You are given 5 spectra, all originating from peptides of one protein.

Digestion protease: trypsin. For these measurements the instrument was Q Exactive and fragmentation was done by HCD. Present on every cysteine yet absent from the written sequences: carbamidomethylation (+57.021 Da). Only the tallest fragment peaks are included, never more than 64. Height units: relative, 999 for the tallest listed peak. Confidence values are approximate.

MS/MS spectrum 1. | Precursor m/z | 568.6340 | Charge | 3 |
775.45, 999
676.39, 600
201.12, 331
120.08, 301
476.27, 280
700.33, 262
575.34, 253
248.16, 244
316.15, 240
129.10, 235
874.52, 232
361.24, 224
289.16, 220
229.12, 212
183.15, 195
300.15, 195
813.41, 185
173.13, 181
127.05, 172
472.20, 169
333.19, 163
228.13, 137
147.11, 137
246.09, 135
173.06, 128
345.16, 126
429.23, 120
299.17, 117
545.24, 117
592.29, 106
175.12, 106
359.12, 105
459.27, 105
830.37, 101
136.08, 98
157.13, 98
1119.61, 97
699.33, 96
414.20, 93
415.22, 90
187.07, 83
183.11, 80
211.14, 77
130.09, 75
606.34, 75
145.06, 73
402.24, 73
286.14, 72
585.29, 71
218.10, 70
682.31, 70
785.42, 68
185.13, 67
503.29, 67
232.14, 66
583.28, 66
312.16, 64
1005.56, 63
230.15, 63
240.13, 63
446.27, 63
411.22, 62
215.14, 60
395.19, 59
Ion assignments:
147.11: y1
248.16: y2
361.24: y3
476.27: y4
575.34: y5
676.39: y6
775.45: y7
874.52: y8
1005.56: y9
1119.61: y10
173.06: b2
286.14: b3
472.20: b5
585.29: b6
699.33: b7
830.37: b8
129.10: y1-H2O
130.09: y1-NH3
230.15: y2-H2O
682.31: b7-NH3
145.06: a2
157.13: internal AI-CO
173.13: internal VT-CO
183.11: internal VT-H2O
185.13: internal AI
187.07: internal DA
201.12: internal VT
215.14: internal LT
218.10: internal NM-CO
228.13: internal IN
229.12: internal DI
246.09: internal NM
299.17: internal AIN
300.15: internal IDA
316.15: internal TVD
345.16: internal NMV
414.20: internal DAIN
415.22: internal VTVD
429.23: internal TVDL
Top candidate: GDIDAINMVVTVDLTK, probability 99%

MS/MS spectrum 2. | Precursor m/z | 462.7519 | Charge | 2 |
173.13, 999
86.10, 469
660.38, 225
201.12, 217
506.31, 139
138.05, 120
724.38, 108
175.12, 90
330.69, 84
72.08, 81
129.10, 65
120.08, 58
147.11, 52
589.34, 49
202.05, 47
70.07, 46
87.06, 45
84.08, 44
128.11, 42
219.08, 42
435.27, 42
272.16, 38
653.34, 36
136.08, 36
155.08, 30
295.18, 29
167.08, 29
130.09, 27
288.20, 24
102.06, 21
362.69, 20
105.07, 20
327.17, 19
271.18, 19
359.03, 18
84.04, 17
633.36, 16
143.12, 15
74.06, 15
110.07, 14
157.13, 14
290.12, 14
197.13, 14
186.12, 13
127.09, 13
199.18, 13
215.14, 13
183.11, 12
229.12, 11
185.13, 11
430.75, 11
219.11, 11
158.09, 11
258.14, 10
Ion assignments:
175.12: y1
288.20: y2
435.27: y3
506.31: y4
653.34: y5
327.17: y5++
724.38: y6
362.69: y6++
201.12: b2
272.16: b3
158.09: y1-NH3
271.18: y2-NH3
589.34: y5-CH4SO
295.18: y5-CH4SO++
660.38: y6-CH4SO
330.69: y6-CH4SO++
183.11: b2-H2O
173.13: a2
430.75: parent-CH4SO++
157.13: internal IA-CO
185.13: internal IA
219.08: internal AM(ox)
219.11: internal AF
290.12: internal AM(ox)A
86.10: imm. L/I
120.08: imm. F
Top candidate: SIAM(ox)AFLR, probability 99%

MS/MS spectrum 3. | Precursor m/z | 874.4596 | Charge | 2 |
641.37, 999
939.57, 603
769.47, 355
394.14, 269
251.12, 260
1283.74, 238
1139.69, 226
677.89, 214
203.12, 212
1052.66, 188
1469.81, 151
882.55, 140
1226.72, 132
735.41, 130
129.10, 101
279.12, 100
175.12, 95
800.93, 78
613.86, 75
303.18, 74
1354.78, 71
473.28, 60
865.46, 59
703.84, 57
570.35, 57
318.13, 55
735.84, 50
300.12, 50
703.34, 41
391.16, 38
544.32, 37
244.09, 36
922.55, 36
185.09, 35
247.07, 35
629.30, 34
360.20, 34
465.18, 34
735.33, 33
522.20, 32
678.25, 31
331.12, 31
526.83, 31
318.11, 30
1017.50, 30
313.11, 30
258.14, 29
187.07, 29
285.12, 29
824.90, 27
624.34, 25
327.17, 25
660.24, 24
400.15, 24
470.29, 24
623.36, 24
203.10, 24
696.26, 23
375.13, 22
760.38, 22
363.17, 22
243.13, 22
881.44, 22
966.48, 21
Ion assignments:
175.12: y1
303.18: y3
473.28: y5
544.32: y6
641.37: y7
769.47: y8
882.55: y9
939.57: y10
470.29: y10++
1052.66: y11
526.83: y11++
1139.69: y12
570.35: y12++
1226.72: y13
613.86: y13++
1283.74: y14
1354.78: y15
677.89: y15++
1469.81: y16
735.41: y16++
800.93: y17++
279.12: b2
394.14: b3
465.18: b4
522.20: b5
696.26: b7
624.34: y7-NH3
922.55: y10-NH3
678.25: b7-H2O
251.12: a2
865.46: parent-H2O++
187.07: internal DA
244.09: internal DAG
247.07: internal MD
258.14: internal SLG
318.11: internal MDA
331.12: internal DAGS
375.13: internal MDAG
Top candidate: FMDAGSSLGLKPAGLGAR, probability 99%

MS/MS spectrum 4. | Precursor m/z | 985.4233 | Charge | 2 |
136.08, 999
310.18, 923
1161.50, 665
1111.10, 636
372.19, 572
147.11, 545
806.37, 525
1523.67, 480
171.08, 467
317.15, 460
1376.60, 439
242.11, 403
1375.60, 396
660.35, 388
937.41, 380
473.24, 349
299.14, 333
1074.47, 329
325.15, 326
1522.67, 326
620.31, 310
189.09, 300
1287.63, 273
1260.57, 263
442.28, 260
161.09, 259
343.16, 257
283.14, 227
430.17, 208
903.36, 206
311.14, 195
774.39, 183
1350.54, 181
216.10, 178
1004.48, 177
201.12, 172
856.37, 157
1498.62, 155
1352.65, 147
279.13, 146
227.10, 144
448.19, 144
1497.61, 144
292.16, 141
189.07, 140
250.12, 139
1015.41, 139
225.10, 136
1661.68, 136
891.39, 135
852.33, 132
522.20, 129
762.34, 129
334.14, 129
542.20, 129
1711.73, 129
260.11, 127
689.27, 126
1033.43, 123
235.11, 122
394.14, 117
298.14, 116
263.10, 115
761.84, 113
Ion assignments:
147.11: y1
310.18: y2
473.24: y3
620.31: y4
806.37: y6
937.41: y7
1074.47: y8
1161.50: y9
1260.57: y10
1375.60: y11
1522.67: y12
761.84: y12++
891.39: y15++
189.09: b2
317.15: b4
448.19: b5
1350.54: b13
1497.61: b14
292.16: y2-H2O
171.08: b2-H2O
242.11: b3-H2O
299.14: b4-H2O
430.17: b5-H2O
903.36: b16-H2O++
161.09: a2
189.07: internal GM
216.10: internal SAG
225.10: internal SH
235.11: internal FD-CO
260.11: internal AGM
263.10: internal FD
283.14: internal FY-CO
311.14: internal FY
334.14: internal GEF
394.14: internal MFD
136.08: imm. Y
762.34: y12++ iso1
1376.60: y11 iso1
1498.62: b14 iso1
1523.67: y12 iso1
Top candidate: TSAGMFDVSHMGEFYYK, probability 99%

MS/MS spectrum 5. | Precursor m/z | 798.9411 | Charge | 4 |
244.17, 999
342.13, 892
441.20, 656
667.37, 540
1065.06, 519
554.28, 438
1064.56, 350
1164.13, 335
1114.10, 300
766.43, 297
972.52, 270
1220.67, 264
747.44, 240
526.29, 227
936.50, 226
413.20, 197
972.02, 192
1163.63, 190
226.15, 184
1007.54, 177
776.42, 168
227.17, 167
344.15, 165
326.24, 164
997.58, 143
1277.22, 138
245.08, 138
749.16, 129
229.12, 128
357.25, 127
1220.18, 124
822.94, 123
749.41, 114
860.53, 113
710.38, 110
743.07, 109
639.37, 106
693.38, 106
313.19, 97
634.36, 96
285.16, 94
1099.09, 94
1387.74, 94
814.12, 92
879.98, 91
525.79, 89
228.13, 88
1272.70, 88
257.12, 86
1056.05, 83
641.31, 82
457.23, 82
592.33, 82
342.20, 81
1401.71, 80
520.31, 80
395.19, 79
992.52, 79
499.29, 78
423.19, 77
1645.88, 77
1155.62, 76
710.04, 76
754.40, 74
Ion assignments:
244.17: y2
357.25: y3
520.31: y4
634.36: y5
747.44: y6
860.53: y7
997.58: y8
499.29: y8++
1272.70: y10
1387.74: y11
822.94: y13++
936.50: y15++
972.02: y16++
1007.54: y17++
1064.56: y18++
710.04: y18+++
1114.10: y19++
743.07: y19+++
1163.63: y20++
1220.18: y21++
413.20: b4
641.31: b6
754.40: b7
226.15: y2-H2O
1056.05: y18-NH3++
395.19: b4-H2O
257.12: internal NAA
285.16: internal VNA
313.19: internal VVN
326.24: internal VLL
342.13: internal PDE
342.20: internal EVL
344.15: internal DEV
441.20: internal PDEV
457.23: internal DEVL
554.28: internal PDEVL
667.37: internal PDEVLL
710.38: y18+++ iso1
972.52: y16++ iso1
1065.06: y18++ iso1
1164.13: y20++ iso1
1220.67: y21++ iso1
Top candidate: LSPDEVLLVVNAANIEKDFQHILNYLPK, probability 99%

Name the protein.
Aminomethyltransferase (gcvT, B5Y9D5, Coprothermobacter proteolyticus).

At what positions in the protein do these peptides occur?
TSAGMFDVSHMGEFYYK (43-59), GDIDAINMVVTVDLTK (60-75), LSPDEVLLVVNAANIEKDFQHILNYLPK (102-129), FMDAGSSLGLKPAGLGAR (208-225), SIAMAFLR (319-326).

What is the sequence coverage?
24%, that is 87 of 361 residues.